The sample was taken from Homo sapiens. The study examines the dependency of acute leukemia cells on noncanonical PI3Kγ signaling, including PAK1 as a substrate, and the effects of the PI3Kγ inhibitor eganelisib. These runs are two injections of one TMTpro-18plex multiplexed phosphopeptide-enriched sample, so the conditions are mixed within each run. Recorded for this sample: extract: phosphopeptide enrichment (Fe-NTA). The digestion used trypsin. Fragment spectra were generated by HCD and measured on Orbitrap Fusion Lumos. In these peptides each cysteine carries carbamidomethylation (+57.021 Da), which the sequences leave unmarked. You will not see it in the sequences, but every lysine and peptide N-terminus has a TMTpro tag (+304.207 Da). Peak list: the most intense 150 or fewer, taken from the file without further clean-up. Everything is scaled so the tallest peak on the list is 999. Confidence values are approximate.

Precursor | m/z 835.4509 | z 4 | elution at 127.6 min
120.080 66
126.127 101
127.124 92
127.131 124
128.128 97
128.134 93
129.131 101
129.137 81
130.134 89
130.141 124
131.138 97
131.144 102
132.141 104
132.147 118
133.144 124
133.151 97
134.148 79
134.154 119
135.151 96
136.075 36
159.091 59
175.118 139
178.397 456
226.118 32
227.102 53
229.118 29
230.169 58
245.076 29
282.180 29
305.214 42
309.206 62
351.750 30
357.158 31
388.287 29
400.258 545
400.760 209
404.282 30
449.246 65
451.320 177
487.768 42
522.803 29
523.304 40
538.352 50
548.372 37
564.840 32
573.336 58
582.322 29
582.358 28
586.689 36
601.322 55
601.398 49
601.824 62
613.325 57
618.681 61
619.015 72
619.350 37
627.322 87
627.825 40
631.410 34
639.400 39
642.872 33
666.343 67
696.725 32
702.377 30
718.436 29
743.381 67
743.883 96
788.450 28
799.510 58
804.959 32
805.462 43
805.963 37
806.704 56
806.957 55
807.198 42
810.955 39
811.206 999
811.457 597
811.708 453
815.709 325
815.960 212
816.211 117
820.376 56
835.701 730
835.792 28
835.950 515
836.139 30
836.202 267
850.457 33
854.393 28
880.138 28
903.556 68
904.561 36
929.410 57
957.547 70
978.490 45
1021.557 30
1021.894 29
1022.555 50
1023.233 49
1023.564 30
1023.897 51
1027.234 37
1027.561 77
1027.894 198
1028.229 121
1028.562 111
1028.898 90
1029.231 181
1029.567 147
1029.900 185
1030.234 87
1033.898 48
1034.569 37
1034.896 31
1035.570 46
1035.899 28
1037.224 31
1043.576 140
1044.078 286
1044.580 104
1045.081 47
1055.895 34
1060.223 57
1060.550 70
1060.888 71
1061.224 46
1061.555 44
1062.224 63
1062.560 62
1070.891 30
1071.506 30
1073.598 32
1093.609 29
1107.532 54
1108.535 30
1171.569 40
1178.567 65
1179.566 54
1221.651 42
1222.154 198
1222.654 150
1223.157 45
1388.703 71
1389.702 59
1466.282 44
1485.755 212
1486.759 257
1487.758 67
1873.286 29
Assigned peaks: [(175.118, "y1"), (573.336, "y5"), (702.377, "y6"), (978.490, "y8"), (1107.532, "y9"), (1178.567, "y10"), (1388.703, "y12"), (1485.755, "y13"), (743.381, "y13++"), (1043.576, "y16++"), (1221.651, "y19++"), (404.282, "b1"), (309.206, "b3++"), (449.246, "b5++"), (627.322, "b8++"), (618.681, "b11+++"), (1034.569, "y16-H2O++"), (799.510, "b5-H3PO4"), (400.258, "b5-H3PO4++"), (810.955, "p-H3PO4++++"), (282.180, "PLA internal"), (357.158, "PCV internal"), (601.398, "PAK internal"), (957.547, "PCVPAK internal"), (120.080, "immonium F"), (305.214, "intact tag"), (126.127, "reporter"), (127.124, "reporter"), (127.131, "reporter"), (128.128, "reporter"), (128.134, "reporter"), (129.131, "reporter"), (129.137, "reporter"), (130.134, "reporter"), (130.141, "reporter"), (131.138, "reporter"), (131.144, "reporter"), (132.141, "reporter"), (132.147, "reporter"), (133.144, "reporter"), (133.151, "reporter"), (134.148, "reporter"), (134.154, "reporter"), (135.151, "reporter"), (400.760, "b5-H3PO4++ iso1"), (619.015, "b11+++ iso1"), (619.350, "b11+++ iso2"), (627.825, "b8++ iso1"), (743.883, "y13++ iso1"), (1044.078, "y16++ iso1"), (1044.580, "y16++ iso2"), (1045.081, "y16++ iso3"), (1108.535, "y9 iso1"), (1179.566, "y10 iso1"), (1389.702, "y12 iso1"), (1486.759, "y13 iso1"), (1487.758, "y13 iso2")]
Possible sequences:
1. VGRLS(+79.97)PCVPAKPPLAEFEEGLLDR: 0.99
Formula: C134[13C]14H243N34[15N]4O44PS | Calculated mass: 3337.7755 Da | Error: -0.3 ppm | Explained intensity: 37% | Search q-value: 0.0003 | Organism: Homo sapiens | Observed mass: 3337.774 Da